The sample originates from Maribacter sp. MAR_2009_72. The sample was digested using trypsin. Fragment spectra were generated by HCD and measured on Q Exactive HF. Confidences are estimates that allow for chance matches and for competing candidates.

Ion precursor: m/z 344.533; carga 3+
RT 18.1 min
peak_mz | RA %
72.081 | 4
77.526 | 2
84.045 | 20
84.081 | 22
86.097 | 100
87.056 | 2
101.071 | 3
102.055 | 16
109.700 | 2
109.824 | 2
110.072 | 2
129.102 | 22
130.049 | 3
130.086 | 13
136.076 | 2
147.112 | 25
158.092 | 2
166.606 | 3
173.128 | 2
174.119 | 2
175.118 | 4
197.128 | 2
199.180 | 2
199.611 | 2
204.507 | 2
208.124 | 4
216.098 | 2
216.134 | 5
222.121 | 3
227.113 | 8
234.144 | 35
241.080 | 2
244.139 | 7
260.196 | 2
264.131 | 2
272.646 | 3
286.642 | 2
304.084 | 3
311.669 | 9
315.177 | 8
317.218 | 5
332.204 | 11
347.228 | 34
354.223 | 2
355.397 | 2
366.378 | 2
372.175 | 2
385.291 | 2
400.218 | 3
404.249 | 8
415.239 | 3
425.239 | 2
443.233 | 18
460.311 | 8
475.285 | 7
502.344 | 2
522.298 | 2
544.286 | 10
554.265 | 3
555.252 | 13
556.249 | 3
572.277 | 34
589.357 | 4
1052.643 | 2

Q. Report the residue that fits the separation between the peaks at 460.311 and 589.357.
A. A gap of 129.046 fits glutamate (E), residue mass 129.043.

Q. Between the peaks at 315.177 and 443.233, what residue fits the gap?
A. The peaks are 128.056 apart, matching glutamine (Q) with residue mass 128.059.

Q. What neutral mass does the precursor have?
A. Take the m/z, subtract 1.00728, multiply what remains by 3, and you get 1030.577 Da.

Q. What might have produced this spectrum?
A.
* SRAQEILSK [99%]

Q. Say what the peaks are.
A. {"Imm-E-H2O": 84.045, "Imm-K-NH3": 84.081, "Imm-L/I": 86.097, "Imm-Q": 101.071, "Imm-E": 102.055, "y_1-H2O": 129.102, "y_1-NH3": 130.086, "y_1": 147.112, "b_3 2+": 158.092, "y_3 2+": 174.119, "y_2-H2O": 216.134, "b_4 2+": 222.121, "b_2-NH3": 227.113, "y_2": 234.144, "b_2": 244.139, "b_5 2+": 286.642, "b_3": 315.177, "y_3": 347.228, "a_4": 415.239, "b_4": 443.233, "y_4": 460.311, "a_5": 544.286, "b_5-H2O": 554.265, "b_5-NH3": 555.252, "b_5": 572.277, "y_5": 589.357}

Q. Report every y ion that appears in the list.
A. y1, y2, y3, y4 and y5.

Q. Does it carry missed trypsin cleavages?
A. After R2; 1 in total.

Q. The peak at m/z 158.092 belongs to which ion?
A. Assignment for m/z 158.092: b_3 2+, i.e. the first 3 residues (SRA), charge 2+.